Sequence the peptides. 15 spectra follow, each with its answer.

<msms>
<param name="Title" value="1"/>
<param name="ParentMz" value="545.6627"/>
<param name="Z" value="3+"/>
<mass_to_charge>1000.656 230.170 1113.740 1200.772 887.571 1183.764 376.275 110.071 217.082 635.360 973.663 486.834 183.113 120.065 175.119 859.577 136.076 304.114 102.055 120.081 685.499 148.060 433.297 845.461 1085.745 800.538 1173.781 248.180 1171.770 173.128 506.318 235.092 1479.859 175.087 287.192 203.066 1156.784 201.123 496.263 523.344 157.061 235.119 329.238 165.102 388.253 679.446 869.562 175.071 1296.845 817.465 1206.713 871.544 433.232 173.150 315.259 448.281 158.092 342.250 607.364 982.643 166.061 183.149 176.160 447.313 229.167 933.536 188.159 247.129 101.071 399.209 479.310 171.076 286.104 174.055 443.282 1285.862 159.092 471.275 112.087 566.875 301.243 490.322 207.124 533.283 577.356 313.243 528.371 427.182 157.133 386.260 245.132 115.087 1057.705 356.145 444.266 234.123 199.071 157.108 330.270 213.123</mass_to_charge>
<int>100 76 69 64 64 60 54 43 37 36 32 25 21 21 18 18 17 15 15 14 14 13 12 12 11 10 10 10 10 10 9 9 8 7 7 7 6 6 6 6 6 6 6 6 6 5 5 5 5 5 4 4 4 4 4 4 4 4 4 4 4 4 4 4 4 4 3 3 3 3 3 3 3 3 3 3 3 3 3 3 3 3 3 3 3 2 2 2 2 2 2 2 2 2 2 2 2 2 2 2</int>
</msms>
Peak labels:
* 120.065 = y1+
* 235.092 = y2+
* 329.238 = b1+
* 800.538 = b3+
* 887.571 = b4+
* 1000.656 = b5+
* 1113.740 = b6+
* 1200.772 = b7+
* 102.055 = y1-H2O+
* 217.082 = y2-H2O+
* 304.114 = y3-H2O+
* 869.562 = b4-H2O+
* 982.643 = b5-H2O+
* 301.243 = a1+
* 859.577 = a4+
* 1085.745 = a6+
* 173.128 = internal-SL-CO
* 175.071 = internal-SD-CO
* 183.113 = internal-SL-H2O
* 201.123 = internal-SL
* 203.066 = internal-SD
* 230.170 = tag ion
Candidates, best first:
* (tmt)-VK(tmt)NSLLSLSDT, 99%
Chemical formula: C66[13C]8H129N15[15N]2O23

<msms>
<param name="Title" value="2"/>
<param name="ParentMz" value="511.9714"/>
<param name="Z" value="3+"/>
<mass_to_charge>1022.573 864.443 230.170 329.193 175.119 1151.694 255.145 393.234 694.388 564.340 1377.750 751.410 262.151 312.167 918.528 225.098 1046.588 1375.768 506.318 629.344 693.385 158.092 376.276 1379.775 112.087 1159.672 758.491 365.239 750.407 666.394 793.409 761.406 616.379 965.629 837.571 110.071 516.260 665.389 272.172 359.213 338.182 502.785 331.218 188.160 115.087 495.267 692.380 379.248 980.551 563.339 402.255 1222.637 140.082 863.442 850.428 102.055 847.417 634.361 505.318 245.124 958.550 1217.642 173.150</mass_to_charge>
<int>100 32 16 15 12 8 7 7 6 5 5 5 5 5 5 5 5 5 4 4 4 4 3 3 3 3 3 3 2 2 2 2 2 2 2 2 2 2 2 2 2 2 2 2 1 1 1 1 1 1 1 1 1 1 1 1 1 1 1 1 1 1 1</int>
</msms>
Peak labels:
* 175.119 = y1+
* 262.151 = y2+
* 616.379 = y5+
* 359.213 = b1+
* 402.255 = b3++
* 918.528 = b4+
* 1046.588 = b5+
* 1159.672 = b6+
* 158.092 = y1-NH3+
* 245.124 = y2-NH3+
* 331.218 = a1+
* 102.055 = immonium E
* 112.087 = immonium R-NH3
* 230.170 = tag ion
Candidates, best first:
* (tmt)-EK(tmt)SDQLLSR, 90%
Chemical formula: C60[13C]8H118N16[15N]2O21

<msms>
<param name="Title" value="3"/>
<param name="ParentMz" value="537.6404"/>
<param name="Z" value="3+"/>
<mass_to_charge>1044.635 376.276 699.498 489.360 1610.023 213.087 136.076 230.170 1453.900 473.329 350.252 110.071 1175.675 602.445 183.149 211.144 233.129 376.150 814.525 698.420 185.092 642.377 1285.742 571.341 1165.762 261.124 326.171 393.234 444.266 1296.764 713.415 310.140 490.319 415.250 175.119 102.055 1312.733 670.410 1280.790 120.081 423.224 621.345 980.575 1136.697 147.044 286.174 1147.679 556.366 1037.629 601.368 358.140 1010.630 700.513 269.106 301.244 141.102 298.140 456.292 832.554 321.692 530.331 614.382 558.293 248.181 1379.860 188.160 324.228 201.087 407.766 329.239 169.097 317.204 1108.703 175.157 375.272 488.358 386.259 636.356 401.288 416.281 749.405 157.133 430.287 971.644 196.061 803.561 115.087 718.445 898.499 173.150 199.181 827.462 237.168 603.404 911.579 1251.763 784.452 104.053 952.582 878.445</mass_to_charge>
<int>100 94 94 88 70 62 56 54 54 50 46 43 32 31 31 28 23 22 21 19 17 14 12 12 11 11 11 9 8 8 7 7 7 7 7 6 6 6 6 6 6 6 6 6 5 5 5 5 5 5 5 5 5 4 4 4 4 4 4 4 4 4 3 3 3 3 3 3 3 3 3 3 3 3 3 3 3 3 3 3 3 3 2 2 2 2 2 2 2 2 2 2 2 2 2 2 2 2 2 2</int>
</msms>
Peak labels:
* 175.119 = y1+
* 401.288 = y3+
* 530.331 = y4+
* 601.368 = y5+
* 698.420 = y6+
* 827.462 = y7+
* 898.499 = y8+
* 415.250 = b2+
* 571.341 = b4+
* 642.377 = b5+
* 713.415 = b6+
* 784.452 = b7+
* 614.382 = a5+
* 102.055 = immonium E
* 230.170 = tag ion
Candidates, best first:
* (tmt)-GQVGAAAEPAELIR, 90%
Chemical formula: C67[13C]4H120N19[15N]O22

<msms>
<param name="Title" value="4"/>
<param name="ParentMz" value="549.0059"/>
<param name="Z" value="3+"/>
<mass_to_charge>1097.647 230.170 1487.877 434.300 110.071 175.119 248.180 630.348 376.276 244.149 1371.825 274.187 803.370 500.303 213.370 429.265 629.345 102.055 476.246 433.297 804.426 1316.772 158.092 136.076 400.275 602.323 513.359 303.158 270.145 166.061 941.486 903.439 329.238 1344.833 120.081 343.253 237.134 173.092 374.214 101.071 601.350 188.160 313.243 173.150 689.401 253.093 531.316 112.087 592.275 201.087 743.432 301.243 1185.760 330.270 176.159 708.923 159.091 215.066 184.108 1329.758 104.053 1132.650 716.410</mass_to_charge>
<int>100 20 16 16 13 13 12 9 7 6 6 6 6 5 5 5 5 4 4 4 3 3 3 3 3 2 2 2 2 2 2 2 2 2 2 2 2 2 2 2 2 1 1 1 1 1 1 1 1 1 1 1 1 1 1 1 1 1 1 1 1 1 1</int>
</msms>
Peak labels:
* 175.119 = y1+
* 274.187 = y2+
* 1132.650 = y8+
* 1316.772 = y10+
* 329.238 = b1+
* 400.275 = b2+
* 513.359 = b3+
* 1185.760 = b7+
* 1371.825 = b9+
* 158.092 = y1-NH3+
* 301.243 = a1+
* 102.055 = immonium E
* 112.087 = immonium R-NH3
* 230.170 = tag ion
Candidates, best first:
* (tmt)-VAIVSEK(tmt)GEVR, 90%
Chemical formula: C67[13C]8H131N17[15N]2O21

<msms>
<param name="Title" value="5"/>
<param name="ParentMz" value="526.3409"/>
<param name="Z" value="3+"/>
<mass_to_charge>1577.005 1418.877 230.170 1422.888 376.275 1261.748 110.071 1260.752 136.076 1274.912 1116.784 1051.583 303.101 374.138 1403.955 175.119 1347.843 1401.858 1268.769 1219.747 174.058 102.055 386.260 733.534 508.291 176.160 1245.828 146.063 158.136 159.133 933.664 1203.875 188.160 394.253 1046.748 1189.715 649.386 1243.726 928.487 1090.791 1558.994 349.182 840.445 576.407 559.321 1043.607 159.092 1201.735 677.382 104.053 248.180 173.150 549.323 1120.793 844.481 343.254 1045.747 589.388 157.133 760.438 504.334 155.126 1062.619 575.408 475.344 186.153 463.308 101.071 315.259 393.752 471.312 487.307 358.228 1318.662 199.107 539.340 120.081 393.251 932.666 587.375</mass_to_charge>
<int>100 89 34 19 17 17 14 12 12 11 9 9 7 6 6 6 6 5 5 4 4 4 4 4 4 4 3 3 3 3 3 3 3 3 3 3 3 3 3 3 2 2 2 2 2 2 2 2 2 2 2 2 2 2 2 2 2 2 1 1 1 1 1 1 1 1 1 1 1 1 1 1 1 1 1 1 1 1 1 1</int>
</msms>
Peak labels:
* 376.275 = y1+
* 733.534 = y2+
* 1090.791 = y3+
* 1203.875 = y4+
* 1274.912 = y5+
* 1403.955 = y6+
* 174.058 = b1+
* 303.101 = b2+
* 374.138 = b3+
* 844.481 = b5+
* 1201.735 = b6+
* 146.063 = a1+
* 1577.005 = parent+
* 102.055 = immonium E
* 104.053 = immonium M
* 230.170 = tag ion
Candidates, best first:
* (ac)-MEAIK(tmt)K(tmt)K(tmt), 90%
Chemical formula: C63[13C]12H132N13[15N]3O17S

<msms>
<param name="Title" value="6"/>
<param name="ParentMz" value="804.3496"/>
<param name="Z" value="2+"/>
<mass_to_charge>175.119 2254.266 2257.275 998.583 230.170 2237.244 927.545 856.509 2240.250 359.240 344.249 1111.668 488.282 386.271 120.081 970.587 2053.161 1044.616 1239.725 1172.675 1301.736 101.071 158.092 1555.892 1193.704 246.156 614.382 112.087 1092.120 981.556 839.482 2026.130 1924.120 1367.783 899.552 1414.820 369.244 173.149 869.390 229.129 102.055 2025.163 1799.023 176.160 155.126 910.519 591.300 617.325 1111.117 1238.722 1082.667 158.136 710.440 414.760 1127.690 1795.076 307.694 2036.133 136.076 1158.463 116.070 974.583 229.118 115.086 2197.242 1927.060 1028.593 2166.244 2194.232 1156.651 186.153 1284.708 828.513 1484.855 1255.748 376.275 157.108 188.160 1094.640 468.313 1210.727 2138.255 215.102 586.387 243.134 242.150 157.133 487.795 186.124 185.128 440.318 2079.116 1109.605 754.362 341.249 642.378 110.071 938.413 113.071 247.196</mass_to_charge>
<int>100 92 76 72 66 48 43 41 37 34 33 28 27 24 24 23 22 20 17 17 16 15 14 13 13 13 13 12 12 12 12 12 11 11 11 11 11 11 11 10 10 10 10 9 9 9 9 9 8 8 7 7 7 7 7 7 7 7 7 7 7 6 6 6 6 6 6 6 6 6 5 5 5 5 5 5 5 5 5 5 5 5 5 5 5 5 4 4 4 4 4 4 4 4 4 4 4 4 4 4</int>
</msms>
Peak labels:
* 591.300 = b3+
* 754.362 = b4+
* 869.390 = b5+
* 1158.463 = b7+
* 215.102 = y2-NH3+
* 102.055 = immonium E
* 120.081 = immonium F
* 136.076 = immonium Y
* 230.170 = tag ion
Candidates, best first:
* (tmt)-MTEYDC(cam)EFANV, 90%
Chemical formula: C66[13C]4H103N14[15N]O24S2

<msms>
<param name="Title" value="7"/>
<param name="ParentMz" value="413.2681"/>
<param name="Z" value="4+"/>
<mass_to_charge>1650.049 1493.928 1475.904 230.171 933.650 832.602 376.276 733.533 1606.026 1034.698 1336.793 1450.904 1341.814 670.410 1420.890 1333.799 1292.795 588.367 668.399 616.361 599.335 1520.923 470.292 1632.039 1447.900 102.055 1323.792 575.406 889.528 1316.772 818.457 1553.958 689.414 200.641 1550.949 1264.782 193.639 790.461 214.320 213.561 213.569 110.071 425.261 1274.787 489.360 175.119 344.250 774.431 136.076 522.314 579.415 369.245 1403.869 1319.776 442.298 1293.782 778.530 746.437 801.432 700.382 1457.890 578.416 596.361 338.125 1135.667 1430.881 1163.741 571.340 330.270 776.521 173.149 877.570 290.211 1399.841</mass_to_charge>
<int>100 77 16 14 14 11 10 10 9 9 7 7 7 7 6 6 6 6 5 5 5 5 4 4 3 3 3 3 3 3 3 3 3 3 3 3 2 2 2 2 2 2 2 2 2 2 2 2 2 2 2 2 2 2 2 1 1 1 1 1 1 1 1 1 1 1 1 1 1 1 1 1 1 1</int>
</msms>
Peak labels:
* 376.276 = y1+
* 733.533 = y2+
* 832.602 = y3+
* 933.650 = y4+
* 1034.698 = y5+
* 1163.741 = y6+
* 1264.782 = y7+
* 193.639 = b1++
* 616.361 = b3+
* 818.457 = b5+
* 1274.787 = b7+
* 470.292 = b2-NH3+
* 599.335 = b3-NH3+
* 700.382 = b4-NH3+
* 801.432 = b5-NH3+
* 588.367 = a3+
* 790.461 = a5+
* 1650.049 = parent+
* 102.055 = immonium E
* 230.171 = tag ion
Candidates, best first:
* (tmt)-RTETTVK(tmt)K(tmt), 99%
Chemical formula: C64[13C]12H135N16[15N]3O20

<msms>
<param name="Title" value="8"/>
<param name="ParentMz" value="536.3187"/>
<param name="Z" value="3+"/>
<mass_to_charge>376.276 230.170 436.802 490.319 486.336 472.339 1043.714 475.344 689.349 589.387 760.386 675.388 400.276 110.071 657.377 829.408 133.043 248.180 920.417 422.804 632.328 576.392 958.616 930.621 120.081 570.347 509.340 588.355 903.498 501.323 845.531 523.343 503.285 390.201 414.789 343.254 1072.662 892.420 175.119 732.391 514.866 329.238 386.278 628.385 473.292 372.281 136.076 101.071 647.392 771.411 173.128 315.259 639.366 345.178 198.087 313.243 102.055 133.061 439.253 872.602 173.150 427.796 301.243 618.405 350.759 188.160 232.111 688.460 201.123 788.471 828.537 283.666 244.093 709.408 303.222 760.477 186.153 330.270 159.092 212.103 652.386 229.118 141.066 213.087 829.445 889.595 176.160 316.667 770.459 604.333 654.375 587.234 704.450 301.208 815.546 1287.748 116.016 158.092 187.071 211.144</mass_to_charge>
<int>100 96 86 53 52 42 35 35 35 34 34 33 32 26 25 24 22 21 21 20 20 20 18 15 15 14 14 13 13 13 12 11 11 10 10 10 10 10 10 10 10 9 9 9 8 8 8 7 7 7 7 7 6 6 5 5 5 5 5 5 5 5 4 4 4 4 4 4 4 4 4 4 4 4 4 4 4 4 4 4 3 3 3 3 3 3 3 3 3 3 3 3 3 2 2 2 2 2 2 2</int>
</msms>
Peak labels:
* 376.276 = y1+
* 475.344 = y2+
* 576.392 = y3+
* 704.450 = y4+
* 329.238 = b1+
* 400.276 = b2+
* 501.323 = b3+
* 588.355 = b4+
* 675.388 = b5+
* 788.471 = b6+
* 903.498 = b7+
* 570.347 = b4-H2O+
* 657.377 = b5-H2O+
* 770.459 = b6-H2O+
* 301.243 = a1+
* 372.281 = a2+
* 647.392 = a5+
* 760.477 = a6+
* 101.071 = immonium Q
* 230.170 = tag ion
Candidates, best first:
* (tmt)-VATSSLDQTVK(tmt), 99%
Chemical formula: C64[13C]8H125N15[15N]2O23

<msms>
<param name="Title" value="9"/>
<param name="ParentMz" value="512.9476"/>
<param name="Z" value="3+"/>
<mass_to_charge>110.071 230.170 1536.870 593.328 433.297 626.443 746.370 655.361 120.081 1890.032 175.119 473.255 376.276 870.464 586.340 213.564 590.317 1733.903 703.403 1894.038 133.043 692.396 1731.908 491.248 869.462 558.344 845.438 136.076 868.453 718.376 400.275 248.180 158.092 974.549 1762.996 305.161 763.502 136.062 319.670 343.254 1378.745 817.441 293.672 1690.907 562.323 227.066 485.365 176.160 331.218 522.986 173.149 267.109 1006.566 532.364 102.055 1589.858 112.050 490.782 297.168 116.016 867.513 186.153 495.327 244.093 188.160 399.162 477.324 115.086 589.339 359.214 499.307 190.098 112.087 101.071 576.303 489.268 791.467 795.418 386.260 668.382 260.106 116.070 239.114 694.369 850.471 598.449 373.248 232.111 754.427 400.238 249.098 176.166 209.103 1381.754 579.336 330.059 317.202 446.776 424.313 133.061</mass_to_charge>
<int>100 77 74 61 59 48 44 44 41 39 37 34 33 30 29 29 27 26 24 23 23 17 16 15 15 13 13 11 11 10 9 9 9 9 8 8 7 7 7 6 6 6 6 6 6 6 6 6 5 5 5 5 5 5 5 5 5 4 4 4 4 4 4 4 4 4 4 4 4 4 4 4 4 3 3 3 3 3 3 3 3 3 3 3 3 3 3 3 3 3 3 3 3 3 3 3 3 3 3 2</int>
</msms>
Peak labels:
* 376.276 = y1+
* 433.297 = y2+
* 593.328 = y3+
* 297.168 = y3++
* 692.396 = y4+
* 791.467 = y5+
* 359.214 = b1+
* 473.255 = b2+
* 586.340 = b3+
* 746.370 = b4+
* 845.438 = b5+
* 576.303 = y3-NH3+
* 331.218 = a1+
* 558.344 = a3+
* 718.376 = a4+
* 817.441 = a5+
* 102.055 = immonium E
* 133.043 = immonium C(cam)
* 230.170 = tag ion
Candidates, best first:
* (tmt)-ENLC(cam)VVC(cam)GK(tmt), 99%
Chemical formula: C59[13C]8H115N15[15N]2O19S2

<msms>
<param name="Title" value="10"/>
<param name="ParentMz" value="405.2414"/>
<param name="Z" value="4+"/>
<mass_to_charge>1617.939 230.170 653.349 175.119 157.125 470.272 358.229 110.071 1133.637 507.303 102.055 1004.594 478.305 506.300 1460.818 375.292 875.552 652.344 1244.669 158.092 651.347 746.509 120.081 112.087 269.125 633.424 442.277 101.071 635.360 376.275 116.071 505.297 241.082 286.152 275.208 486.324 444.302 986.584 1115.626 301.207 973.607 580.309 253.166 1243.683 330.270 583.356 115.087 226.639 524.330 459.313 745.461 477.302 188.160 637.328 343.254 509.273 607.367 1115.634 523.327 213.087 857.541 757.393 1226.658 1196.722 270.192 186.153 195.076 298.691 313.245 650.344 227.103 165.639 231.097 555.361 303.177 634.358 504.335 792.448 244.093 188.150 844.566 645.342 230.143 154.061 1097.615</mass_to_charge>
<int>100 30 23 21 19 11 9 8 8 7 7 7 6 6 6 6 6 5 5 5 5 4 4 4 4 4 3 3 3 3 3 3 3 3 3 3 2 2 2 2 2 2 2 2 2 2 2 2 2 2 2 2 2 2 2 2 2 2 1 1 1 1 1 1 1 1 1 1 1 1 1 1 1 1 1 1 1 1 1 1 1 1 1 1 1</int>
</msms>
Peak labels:
* 175.119 = y1+
* 303.177 = y2+
* 230.143 = y3++
* 645.342 = y5+
* 343.254 = b1+
* 844.566 = b4+
* 973.607 = b5+
* 158.092 = y1-NH3+
* 286.152 = y2-NH3+
* 478.305 = b5-H2O++
* 1617.939 = parent+
* 101.071 = immonium Q
* 102.055 = immonium E
* 112.087 = immonium R-NH3
* 230.170 = tag ion
Candidates, best first:
* (tmt)-IK(tmt)GSEADRQR, 90%
Chemical formula: C62[13C]8H122N20[15N]2O21

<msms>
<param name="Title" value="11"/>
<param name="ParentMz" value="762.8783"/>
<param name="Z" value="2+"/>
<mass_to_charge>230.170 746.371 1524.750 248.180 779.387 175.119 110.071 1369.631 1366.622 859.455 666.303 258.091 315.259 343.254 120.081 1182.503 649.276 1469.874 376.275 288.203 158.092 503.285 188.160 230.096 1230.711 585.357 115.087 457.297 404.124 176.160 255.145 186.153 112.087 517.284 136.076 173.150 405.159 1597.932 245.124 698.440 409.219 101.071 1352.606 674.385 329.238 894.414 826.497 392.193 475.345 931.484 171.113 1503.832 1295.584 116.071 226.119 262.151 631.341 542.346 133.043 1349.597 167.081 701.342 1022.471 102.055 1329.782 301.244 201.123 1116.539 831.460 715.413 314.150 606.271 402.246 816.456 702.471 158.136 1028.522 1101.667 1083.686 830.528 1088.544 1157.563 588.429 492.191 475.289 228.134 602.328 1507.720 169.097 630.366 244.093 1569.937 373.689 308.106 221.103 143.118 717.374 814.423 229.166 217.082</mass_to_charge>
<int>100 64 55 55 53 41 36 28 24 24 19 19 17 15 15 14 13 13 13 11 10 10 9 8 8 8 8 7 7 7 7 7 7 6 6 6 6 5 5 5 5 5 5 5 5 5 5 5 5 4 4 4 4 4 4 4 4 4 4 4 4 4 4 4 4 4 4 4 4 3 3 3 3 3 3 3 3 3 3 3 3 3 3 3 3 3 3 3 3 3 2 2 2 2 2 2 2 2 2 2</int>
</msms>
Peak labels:
* 175.119 = y1+
* 262.151 = y2+
* 409.219 = y3+
* 666.303 = y5+
* 779.387 = y6+
* 894.414 = y7+
* 1022.471 = y8+
* 1182.503 = y9+
* 343.254 = b1+
* 503.285 = b2+
* 631.341 = b3+
* 746.371 = b4+
* 859.455 = b5+
* 1116.539 = b7+
* 158.092 = y1-NH3+
* 245.124 = y2-NH3+
* 392.193 = y3-NH3+
* 649.276 = y5-NH3+
* 315.259 = a1+
* 475.289 = a2+
* 831.460 = a5+
* 1088.544 = a7+
* 1524.750 = parent+
* 404.124 = internal-C(cam)QD
* 405.159 = internal-PC(cam)F
* 492.191 = internal-PC(cam)FS
* 101.071 = immonium Q
* 112.087 = immonium R-NH3
* 120.081 = immonium F
* 133.043 = immonium C(cam)
* 230.170 = tag ion
Candidates, best first:
* (tmt)-LC(cam)QDLPC(cam)FSR, 99%
Chemical formula: C62[13C]4H106N17[15N]O19S2

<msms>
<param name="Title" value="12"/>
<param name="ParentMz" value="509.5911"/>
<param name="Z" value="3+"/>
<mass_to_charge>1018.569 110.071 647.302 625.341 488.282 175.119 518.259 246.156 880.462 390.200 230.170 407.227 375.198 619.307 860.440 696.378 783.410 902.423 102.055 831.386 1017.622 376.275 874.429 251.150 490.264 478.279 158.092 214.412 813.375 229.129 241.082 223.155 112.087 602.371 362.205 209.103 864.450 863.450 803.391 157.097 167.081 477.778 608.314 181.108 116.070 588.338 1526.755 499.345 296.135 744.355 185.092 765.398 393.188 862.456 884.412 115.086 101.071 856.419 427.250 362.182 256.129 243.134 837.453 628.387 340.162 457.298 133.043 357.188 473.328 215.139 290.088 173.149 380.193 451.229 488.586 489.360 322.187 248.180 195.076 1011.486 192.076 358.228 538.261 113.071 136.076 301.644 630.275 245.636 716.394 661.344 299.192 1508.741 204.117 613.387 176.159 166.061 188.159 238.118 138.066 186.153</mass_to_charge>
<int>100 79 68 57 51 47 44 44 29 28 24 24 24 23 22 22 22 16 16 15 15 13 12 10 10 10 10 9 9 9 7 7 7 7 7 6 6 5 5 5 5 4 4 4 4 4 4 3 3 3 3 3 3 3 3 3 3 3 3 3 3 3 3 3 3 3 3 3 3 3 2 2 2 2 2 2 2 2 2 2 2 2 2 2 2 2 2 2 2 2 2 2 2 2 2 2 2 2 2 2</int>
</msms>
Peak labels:
* 175.119 = y1+
* 246.156 = y2+
* 375.198 = y3+
* 488.282 = y4+
* 625.341 = y5+
* 696.378 = y6+
* 783.410 = y7+
* 880.462 = y8+
* 390.200 = b1+
* 518.259 = b2+
* 647.302 = b3+
* 744.355 = b4+
* 831.386 = b5+
* 902.423 = b6+
* 158.092 = y1-NH3+
* 229.129 = y2-NH3+
* 357.188 = y3-H2O+
* 608.314 = y5-NH3+
* 765.398 = y7-H2O+
* 862.456 = y8-H2O+
* 630.275 = b3-NH3+
* 813.375 = b5-H2O+
* 884.412 = b6-H2O+
* 362.205 = a1+
* 490.264 = a2+
* 619.307 = a3+
* 803.391 = a5+
* 874.429 = a6+
* 1526.755 = parent+
* 157.097 = internal-PS-CO
* 167.081 = internal-PS-H2O
* 181.108 = internal-AH-CO
* 185.092 = internal-PS
* 209.103 = internal-AH
* 215.139 = internal-LE-CO
* 223.155 = internal-HL-CO
* 238.118 = internal-PSA-H2O
* 243.134 = internal-LE
* 251.150 = internal-HL
* 256.129 = internal-PSA
* 296.135 = internal-SAH
* 322.187 = internal-AHL
* 362.182 = internal-HLE-H2O
* 380.193 = internal-HLE
* 393.188 = internal-PSAH
* 451.229 = internal-AHLE
* 101.071 = immonium Q
* 102.055 = immonium E
* 110.071 = immonium H
* 112.087 = immonium R-NH3
* 133.043 = immonium C(cam)
* 230.170 = tag ion
Candidates, best first:
* (tmt)-C(cam)QEPSAHLEAR, 99%
Chemical formula: C60[13C]4H104N19[15N]O21S

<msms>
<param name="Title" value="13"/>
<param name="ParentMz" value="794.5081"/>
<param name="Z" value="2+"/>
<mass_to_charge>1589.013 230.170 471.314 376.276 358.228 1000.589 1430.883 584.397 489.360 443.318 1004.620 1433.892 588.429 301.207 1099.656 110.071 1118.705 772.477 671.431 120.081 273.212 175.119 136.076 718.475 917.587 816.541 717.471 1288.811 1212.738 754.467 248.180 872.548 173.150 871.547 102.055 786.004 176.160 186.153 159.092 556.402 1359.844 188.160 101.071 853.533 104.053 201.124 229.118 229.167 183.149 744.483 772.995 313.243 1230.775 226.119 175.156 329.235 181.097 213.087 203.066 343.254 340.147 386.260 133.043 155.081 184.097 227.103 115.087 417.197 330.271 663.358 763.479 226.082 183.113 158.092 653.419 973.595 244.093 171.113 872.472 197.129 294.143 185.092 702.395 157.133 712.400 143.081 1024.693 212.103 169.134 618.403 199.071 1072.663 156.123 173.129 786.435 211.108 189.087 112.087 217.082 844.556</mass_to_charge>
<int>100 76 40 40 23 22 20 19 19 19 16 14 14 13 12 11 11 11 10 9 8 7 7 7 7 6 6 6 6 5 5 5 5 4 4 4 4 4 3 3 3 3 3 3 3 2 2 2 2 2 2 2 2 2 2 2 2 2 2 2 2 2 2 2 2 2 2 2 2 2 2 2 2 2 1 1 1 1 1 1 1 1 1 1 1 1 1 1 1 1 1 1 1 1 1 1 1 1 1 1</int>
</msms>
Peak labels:
* 376.276 = y1+
* 489.360 = y2+
* 588.429 = y3+
* 717.471 = y4+
* 816.541 = y5+
* 917.587 = y6+
* 1004.620 = y7+
* 301.207 = b1+
* 358.228 = b2+
* 471.314 = b3+
* 584.397 = b4+
* 671.431 = b5+
* 772.477 = b6+
* 871.547 = b7+
* 1000.589 = b8+
* 1099.656 = b9+
* 1212.738 = b10+
* 653.419 = b5-H2O+
* 754.467 = b6-H2O+
* 853.533 = b7-H2O+
* 273.212 = a1+
* 443.318 = a3+
* 556.402 = a4+
* 744.483 = a6+
* 171.113 = internal-GI
* 173.129 = internal-IS-CO
* 183.113 = internal-IS-H2O
* 189.087 = internal-ST
* 201.124 = internal-IS
* 211.108 = internal-VE-H2O
* 229.118 = internal-VE
* 417.197 = internal-STVE
* 102.055 = immonium E
* 230.170 = tag ion
Candidates, best first:
* (tmt)-AGIISTVEVLK(tmt), 99%
Chemical formula: C67[13C]8H132N14[15N]2O20

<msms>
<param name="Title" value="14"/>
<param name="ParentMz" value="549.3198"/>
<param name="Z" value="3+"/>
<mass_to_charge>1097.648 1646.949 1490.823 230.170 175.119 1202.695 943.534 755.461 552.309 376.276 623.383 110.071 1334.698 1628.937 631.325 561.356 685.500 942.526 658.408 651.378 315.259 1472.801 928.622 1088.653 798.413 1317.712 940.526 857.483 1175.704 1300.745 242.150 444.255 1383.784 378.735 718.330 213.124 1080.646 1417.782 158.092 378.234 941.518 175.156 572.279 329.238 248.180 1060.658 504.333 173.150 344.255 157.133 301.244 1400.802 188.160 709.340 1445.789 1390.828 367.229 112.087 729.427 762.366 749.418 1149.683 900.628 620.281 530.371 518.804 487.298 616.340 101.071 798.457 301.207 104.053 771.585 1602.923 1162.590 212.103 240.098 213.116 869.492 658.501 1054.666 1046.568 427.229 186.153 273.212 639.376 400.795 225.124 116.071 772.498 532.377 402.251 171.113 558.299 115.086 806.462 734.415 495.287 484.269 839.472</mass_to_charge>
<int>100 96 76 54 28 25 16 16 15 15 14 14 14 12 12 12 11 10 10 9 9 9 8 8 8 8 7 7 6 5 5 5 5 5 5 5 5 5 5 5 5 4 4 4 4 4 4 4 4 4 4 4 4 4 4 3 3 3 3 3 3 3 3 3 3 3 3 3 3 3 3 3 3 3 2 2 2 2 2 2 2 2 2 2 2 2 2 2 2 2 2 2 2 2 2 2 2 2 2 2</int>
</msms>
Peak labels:
* 175.119 = y1+
* 444.255 = y4+
* 558.299 = y5+
* 718.330 = y6+
* 1317.712 = y9+
* 329.238 = b1+
* 928.622 = b4+
* 1088.653 = b5+
* 1202.695 = b6+
* 1400.802 = b8+
* 158.092 = y1-NH3+
* 427.229 = y4-NH3+
* 301.244 = a1+
* 658.501 = a2+
* 771.585 = a3+
* 900.628 = a4+
* 1060.658 = a5+
* 112.087 = immonium R-NH3
* 230.170 = tag ion
Candidates, best first:
* (tmt)-VK(tmt)LEC(cam)NPTAR, 90%
Chemical formula: C65[13C]8H126N18[15N]2O20S

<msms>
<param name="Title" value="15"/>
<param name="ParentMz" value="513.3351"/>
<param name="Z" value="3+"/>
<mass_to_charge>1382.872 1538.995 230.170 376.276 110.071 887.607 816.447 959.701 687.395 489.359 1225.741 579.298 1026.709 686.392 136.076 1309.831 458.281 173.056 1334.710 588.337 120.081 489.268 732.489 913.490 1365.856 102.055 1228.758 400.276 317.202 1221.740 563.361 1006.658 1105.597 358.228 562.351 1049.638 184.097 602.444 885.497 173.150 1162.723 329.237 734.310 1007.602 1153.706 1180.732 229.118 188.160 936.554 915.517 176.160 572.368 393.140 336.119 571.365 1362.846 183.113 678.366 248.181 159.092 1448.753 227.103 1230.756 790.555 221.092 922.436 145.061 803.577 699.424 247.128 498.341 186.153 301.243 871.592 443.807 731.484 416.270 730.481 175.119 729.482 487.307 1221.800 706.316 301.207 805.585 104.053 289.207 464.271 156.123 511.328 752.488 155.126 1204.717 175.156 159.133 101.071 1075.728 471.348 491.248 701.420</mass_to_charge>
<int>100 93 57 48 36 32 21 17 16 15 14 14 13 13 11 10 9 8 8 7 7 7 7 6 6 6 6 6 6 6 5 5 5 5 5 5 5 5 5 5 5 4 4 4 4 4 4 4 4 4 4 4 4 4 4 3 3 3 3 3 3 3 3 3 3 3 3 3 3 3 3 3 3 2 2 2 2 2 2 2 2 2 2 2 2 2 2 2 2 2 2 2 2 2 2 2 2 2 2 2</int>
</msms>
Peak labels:
* 376.276 = y1+
* 489.359 = y2+
* 602.444 = y3+
* 959.701 = y4+
* 1221.800 = y6+
* 317.202 = b1+
* 464.271 = b2+
* 579.298 = b3+
* 936.554 = b4+
* 1049.638 = b5+
* 1162.723 = b6+
* 471.348 = y2-H2O+
* 289.207 = a1+
* 120.081 = immonium F
* 230.170 = tag ion
Candidates, best first:
* (tmt)-SFDK(tmt)LLK(tmt), 99%
Chemical formula: C64[13C]12H127N12[15N]3O17

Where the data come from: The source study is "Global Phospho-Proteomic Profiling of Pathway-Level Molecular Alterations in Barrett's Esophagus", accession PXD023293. The sample comes from Homo sapiens. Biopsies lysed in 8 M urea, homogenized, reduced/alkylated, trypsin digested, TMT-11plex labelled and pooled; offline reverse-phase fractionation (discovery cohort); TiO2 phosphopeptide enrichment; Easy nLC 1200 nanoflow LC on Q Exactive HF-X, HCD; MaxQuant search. Proteolysis: trypsin. What were the spectra measured on? Q Exactive HF-X. Note that fragments of known charge are reported as if singly charged.